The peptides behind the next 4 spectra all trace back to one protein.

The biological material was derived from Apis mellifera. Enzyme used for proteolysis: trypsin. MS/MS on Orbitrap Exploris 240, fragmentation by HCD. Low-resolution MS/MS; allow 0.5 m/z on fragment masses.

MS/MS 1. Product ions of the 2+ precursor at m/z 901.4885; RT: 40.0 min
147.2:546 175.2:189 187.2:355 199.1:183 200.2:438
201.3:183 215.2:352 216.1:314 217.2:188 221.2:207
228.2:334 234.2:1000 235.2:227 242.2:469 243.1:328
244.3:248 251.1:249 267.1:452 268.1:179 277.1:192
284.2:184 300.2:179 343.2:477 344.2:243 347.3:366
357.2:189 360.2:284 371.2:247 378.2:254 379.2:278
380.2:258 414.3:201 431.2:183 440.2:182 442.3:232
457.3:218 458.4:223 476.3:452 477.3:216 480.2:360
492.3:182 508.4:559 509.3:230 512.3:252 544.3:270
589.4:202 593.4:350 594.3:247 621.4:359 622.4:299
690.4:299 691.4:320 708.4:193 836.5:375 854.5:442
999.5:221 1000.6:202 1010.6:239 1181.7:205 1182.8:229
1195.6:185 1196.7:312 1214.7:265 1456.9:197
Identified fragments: 147.2 -> y1 +K, 234.2 -> y2 +S, 347.3 -> y3 +L, 476.3 -> y4 +E, 589.4 -> y5 +I, 1181.7 -> y10, 242.2 -> b2 +IQ, 371.2 -> b3 +E, 508.4 -> b4 +H, 621.4 -> b5 +L, 708.4 -> b6 +S, 836.5 -> b7 +Q, 999.5 -> b8 +Y, 458.4 -> y4-H2O, 691.4 -> b6-NH3, 1195.6 -> b10-H2O, 1196.7 -> b10-NH3, 343.2 -> a3, 593.4 -> a5, 690.4 -> b6-H2O or y6, 509.3 -> b4 M+1
Candidates: {"IQEHLSQYLTIELSK": "99%"}

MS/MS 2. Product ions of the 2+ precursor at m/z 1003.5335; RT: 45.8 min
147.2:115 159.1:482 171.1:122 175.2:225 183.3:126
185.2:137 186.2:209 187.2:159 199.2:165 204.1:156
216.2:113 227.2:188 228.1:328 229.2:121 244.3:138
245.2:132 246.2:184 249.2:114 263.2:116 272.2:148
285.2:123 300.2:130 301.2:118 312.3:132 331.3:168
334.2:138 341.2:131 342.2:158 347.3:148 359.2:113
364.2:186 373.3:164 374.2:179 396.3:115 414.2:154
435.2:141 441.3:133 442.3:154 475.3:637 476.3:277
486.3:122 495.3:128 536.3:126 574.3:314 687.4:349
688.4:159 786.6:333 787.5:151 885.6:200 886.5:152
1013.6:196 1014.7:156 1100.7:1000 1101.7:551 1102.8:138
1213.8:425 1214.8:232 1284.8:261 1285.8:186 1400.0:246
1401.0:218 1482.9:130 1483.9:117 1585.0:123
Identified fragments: 175.2 -> y1 +R, 347.3 -> y3 +AT, 475.3 -> y5 +GA, 574.3 -> y6 +V, 687.4 -> y7 +L, 786.6 -> y8 +V, 885.6 -> y9 +V, 1013.6 -> y10 +Q, 1100.7 -> y11 +S, 1213.8 -> y12 +I, 1284.8 -> y13 +A, 1400.0 -> y14 +D, 246.2 -> b3 +TSG, 359.2 -> b4 +L, 171.1 -> b2-H2O, 228.1 -> b3-H2O, 341.2 -> b4-H2O, 442.3 -> b5-H2O, 331.3 -> a4, 476.3 -> y5 M+1, 688.4 -> y7 M+1, 787.5 -> y8 M+1, 1014.7 -> y10 M+1, 1101.7 -> y11 M+1, 1214.8 -> y12 M+1, 1285.8 -> y13 M+1, 1401.0 -> y14 M+1
Candidates: {"TSGLTM[+15.9949]DAISQVVLVGAATR": "99%"}

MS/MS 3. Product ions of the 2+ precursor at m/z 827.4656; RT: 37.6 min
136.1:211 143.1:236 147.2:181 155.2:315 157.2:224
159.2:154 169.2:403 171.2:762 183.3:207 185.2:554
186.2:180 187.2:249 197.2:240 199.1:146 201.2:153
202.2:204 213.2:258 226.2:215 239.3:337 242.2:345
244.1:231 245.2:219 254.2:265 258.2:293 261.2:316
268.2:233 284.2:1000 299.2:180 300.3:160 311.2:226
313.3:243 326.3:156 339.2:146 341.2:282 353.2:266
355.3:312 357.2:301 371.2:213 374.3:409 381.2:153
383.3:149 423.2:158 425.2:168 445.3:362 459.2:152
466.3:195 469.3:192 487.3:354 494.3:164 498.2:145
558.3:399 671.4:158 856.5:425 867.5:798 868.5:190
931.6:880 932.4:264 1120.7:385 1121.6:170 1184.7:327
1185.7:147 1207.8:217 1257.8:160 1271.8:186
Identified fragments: 147.2 -> y1 +K, 261.2 -> y2 +N, 374.3 -> y3 +L, 445.3 -> y4 +A, 558.3 -> y5 +I, 931.6 -> y8 +PM[+15.9949]E, 466.3 -> y8^2+, 1184.7 -> y11 +PGV, 1271.8 -> y12 +S, 171.2 -> b2 +VA, 284.2 -> b3 +I, 383.3 -> b4 +V, 244.1 -> y2-NH3, 357.2 -> y3-NH3, 143.1 -> a2, 355.3 -> a4, 932.4 -> y8 M+1, 1185.7 -> y11 M+1
Candidates: {"VAIVSPGVPM[+15.9949]EIALNK": "99%"}

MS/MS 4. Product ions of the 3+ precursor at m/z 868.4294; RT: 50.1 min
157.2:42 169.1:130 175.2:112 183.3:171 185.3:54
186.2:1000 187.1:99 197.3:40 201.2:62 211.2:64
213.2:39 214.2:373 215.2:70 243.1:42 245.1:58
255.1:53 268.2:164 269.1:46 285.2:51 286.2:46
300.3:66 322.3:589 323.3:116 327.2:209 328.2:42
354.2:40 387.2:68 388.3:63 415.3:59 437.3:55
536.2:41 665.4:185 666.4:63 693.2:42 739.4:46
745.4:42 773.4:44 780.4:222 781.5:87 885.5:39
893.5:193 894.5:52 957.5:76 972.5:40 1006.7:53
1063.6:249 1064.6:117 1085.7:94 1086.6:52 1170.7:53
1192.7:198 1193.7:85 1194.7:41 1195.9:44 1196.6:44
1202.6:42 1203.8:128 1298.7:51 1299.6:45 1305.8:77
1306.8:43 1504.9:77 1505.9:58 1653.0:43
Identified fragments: 175.2 -> y1 +R, 322.3 -> y2 +F, 437.3 -> y3 +D, 536.2 -> y4 +V, 665.4 -> y5 +E, 780.4 -> y6 +D, 893.5 -> y7 +I, 1006.7 -> y8 +L, 1063.6 -> y9 +G, 1192.7 -> y10 +E, 1305.8 -> y11 +I, 1504.9 -> y13 +AQ, 1195.9 -> y21^2+, 214.2 -> b2 +NV, 327.2 -> b3 +L, 1170.7 -> b11, 1298.7 -> b12 +Q, 157.2 -> y1-H2O, 197.3 -> b2-NH3, 186.2 -> a2, 666.4 -> y5 M+1, 781.5 -> y6 M+1, 894.5 -> y7 M+1, 1064.6 -> y9 M+1, 1193.7 -> y10 M+1, 1299.6 -> b12 M+1, 1306.8 -> y11 M+1, 1505.9 -> y13 M+1
Candidates: {"NVLSANTDHFAQIEGLIDEVDFR": "99%"}

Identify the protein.
Hypoxia up-regulated protein 1 (LOC551763, A0A7M7R7W3).

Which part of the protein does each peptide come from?
VAIVSPGVPMEIALNK (42-57), NVLSANTDHFAQIEGLIDEVDFR (314-336), TSGLTMDAISQVVLVGAATR (365-384), IQEHLSQYLTIELSK (388-402).

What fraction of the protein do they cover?
74 of 951 residues (8%).